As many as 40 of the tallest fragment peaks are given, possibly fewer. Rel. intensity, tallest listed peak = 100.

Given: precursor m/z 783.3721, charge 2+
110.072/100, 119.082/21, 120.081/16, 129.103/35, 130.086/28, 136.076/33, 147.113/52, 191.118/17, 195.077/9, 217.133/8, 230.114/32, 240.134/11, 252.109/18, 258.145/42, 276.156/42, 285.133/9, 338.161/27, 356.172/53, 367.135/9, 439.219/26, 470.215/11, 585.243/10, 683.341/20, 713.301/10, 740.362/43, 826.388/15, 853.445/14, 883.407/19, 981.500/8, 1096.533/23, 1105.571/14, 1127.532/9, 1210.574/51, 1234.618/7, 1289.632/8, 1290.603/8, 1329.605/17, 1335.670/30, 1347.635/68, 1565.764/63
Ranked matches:
- AFHNDQLGPFYEK, probability 99%
Modifications: none
Formula: C73H100N18O21
Precursor mass error: -0.9 ppm
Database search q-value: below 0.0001
Protein match: Ornithine aminotransferase (rocD, P38021)
Fragment matches: 110.072: imm. H, 1347.635: y11, 356.172: b3, 147.113: y1, 1210.574: y10, 740.362: y6, 276.156: y2, 258.145: y2-H2O, 129.103: y1-H2O, 136.076: imm. Y, 130.086: y1-NH3, 338.161: b3-H2O, 439.219: y3, 1096.533: y9, 683.341: y5, 883.407: b8, 252.109: int HN, 191.118: a2, 120.081: imm. F, 826.388: b7, 853.445: y7, 470.215: b4, 585.243: b5, 713.301: b6, 1127.532: b10, 367.135: int HND, 285.133: int FH, 981.500: y8, 1290.603: b11

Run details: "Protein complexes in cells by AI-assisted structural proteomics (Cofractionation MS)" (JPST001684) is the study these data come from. The biological material was derived from Bacillus subtilis subsp. subtilis str. 168. Protease: trypsin. Acquisition instrument: Q Exactive.